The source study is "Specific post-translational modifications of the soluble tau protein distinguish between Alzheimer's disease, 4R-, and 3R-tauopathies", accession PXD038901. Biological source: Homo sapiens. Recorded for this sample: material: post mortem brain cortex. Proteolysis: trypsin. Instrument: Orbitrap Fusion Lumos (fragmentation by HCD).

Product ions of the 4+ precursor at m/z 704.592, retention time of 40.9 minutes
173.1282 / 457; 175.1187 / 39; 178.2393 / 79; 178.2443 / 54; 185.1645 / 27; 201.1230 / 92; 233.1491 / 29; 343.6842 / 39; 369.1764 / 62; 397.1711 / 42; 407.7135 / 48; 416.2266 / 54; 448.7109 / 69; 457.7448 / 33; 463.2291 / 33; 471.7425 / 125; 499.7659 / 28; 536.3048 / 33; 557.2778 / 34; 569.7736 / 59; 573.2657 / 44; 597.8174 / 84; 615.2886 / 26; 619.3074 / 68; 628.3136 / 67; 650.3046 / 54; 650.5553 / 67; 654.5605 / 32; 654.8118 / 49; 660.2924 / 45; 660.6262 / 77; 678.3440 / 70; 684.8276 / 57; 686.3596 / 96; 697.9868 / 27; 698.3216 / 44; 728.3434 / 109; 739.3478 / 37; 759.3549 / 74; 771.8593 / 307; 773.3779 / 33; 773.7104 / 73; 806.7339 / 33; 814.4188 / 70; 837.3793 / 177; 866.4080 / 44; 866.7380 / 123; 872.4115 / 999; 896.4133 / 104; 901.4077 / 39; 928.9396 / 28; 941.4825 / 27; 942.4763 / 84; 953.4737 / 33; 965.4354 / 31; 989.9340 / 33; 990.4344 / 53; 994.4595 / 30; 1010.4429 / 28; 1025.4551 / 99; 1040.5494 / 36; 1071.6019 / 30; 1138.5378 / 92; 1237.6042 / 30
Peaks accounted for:
- a2, 173.1282
- y1, 175.1187
- b2, 201.1230
- y8^2+, 448.7109
- y5, 557.2778
- y10^2+, 569.7736
- y11^2+, 619.3074
- y6, 628.3136
- y23^4+, 654.5605
- y23^4+ iso1, 654.8118
- y12^2+, 684.8276
- internal PLRGFD, 686.3596
- y13^2+, 728.3434
- y7, 759.3549
- y14^2+, 771.8593
- y15^2+, 837.3793
- y23^3+, 872.4115
- y8, 896.4133
- y16^2+, 901.4077
- y17^2+, 965.4354
- y9, 1025.4551
- y10, 1138.5378
- y11, 1237.6042
Ranking:
1. SIPLRGFDQQMSSMVIEHMASHGTR, 0.99
Explained intensity: 61% | Bonds covered: 15 of 24 | Protein match: Thioredoxin reductase 2, mitochondrial (TXNRD2, Q9NNW7) | Protein positions: 250-274 | Neutral mass: 2814.339 Da | Order not shown by the fragments: S1-I2, P3-D8, S21-T24